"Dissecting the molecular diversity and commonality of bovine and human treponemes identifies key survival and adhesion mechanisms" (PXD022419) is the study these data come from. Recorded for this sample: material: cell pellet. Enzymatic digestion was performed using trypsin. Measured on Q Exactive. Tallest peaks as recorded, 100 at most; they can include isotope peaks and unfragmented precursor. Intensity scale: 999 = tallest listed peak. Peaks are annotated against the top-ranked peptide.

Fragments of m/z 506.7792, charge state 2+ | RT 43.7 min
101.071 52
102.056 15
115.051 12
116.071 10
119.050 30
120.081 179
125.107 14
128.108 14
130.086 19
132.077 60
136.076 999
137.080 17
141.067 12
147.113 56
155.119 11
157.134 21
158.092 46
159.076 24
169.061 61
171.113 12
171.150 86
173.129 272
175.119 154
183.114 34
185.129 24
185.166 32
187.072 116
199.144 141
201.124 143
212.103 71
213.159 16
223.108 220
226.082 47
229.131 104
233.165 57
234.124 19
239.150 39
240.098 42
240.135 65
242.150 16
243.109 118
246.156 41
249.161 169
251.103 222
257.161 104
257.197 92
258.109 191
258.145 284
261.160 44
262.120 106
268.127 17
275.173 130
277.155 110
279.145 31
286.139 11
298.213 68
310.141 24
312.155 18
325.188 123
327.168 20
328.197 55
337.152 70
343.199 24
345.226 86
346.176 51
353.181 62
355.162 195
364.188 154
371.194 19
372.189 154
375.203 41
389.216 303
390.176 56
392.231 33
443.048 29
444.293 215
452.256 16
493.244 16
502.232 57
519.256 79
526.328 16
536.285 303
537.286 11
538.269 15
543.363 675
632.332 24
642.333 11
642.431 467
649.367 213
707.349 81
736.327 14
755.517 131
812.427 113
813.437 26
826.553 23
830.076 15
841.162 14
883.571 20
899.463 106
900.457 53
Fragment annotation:
136.076 → Imm-Y
536.285 → y4+
389.216 → y3+
258.145 → y2-NH3+
173.129 → a2+
251.103 → int(SY)
223.108 → int(SY-CO)
649.367 → y5+
120.081 → Imm-F
249.161 → int(YL-CO)
372.189 → y3-NH3+
364.188 → b3+
201.124 → b2+
275.173 → y2+
325.188 → y5++
243.109 → int(NQ)
812.427 → y6+
277.155 → int(YL)
262.120 → int(FN)
899.463 → y7+
257.161 → y2-H2O+
519.256 → y4-NH3+
233.165 → int(LF-CO)
147.113 → y1+
390.176 → int(FNQ)
101.071 → Imm-Q
346.176 → b3-H2O+
261.160 → int(LF)
375.203 → int(LFN)
183.114 → b2-H2O+
813.437 → y6+ isotope
130.086 → y1-NH3+
234.124 → int(FN-CO)
137.080 → Imm-Y isotope
538.269 → int(YLFN)
537.286 → y4+ isotope
Top candidate: ISYLFNQK
Probability correct: 99%
Chemical formula: C48H73N11O13; Monoisotopic mass: 1011.5389 Da; Intensity explained: 55%; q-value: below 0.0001; Source protein: Class B acid phosphatase (aphA, A0A0B7GUH3); Location: 102-109; Neutral mass: 1011.544 Da; Stretches of unproven order: none
Another precursor seems to contribute: EGALVVVVAR, charge 2, m/z 506.81; its peaks: y1+ 175.119, b2+ 187.072, y2+ 246.156, b3+ 258.109, y3+ 345.226, b4+ 371.194, y4+ 444.293, y5+ 543.363, y6+ 642.431, y7+ 755.517, y8+ 826.553, y9+ 883.571